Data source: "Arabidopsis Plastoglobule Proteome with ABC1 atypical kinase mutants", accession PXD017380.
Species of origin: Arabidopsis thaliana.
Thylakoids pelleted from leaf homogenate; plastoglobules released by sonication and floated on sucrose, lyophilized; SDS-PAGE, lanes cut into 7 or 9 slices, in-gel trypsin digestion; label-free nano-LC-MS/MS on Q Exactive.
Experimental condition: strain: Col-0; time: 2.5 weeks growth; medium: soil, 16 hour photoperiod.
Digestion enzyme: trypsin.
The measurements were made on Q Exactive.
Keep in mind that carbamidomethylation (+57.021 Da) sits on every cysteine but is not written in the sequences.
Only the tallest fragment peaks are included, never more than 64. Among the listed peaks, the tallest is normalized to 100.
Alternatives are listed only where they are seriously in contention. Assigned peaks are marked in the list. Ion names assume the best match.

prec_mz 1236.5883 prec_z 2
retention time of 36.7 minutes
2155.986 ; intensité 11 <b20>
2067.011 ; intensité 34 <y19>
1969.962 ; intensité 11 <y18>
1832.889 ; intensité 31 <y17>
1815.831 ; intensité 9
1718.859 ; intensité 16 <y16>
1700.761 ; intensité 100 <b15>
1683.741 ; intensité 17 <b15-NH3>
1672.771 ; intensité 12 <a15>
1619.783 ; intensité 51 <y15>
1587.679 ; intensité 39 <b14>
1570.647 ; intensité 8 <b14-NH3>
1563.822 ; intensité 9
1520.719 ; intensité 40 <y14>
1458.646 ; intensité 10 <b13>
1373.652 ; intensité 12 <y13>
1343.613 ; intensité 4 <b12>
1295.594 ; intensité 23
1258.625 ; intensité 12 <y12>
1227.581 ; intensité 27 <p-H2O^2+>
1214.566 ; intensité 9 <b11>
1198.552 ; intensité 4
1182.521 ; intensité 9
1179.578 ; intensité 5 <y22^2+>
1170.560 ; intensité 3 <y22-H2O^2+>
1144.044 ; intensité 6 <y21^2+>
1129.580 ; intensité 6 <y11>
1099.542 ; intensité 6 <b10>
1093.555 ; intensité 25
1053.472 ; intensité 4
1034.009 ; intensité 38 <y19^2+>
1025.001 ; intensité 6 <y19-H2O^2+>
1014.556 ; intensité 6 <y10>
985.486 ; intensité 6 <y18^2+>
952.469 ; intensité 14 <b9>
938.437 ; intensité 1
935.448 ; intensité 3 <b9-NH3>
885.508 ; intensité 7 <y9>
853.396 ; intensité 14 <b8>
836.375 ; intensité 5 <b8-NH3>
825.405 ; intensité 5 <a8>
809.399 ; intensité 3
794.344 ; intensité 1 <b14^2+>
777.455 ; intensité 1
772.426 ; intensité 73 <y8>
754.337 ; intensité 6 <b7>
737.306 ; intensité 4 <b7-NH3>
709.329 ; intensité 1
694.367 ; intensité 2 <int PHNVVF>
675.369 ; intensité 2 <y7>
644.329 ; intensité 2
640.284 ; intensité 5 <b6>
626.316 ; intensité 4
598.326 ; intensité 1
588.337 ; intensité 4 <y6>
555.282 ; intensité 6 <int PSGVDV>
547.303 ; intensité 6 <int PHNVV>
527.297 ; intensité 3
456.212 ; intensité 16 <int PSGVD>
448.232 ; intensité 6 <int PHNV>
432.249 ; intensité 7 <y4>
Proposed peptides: {"NAGYPHNVVFDEDEIPSGVDVAK": "99%"}
PTMs: none; Chemical formula: C109H162N28O38; Backbone bonds with an ion: 18 of 22; Species: Arabidopsis thaliana; Peptide ends: one end was not made by the enzyme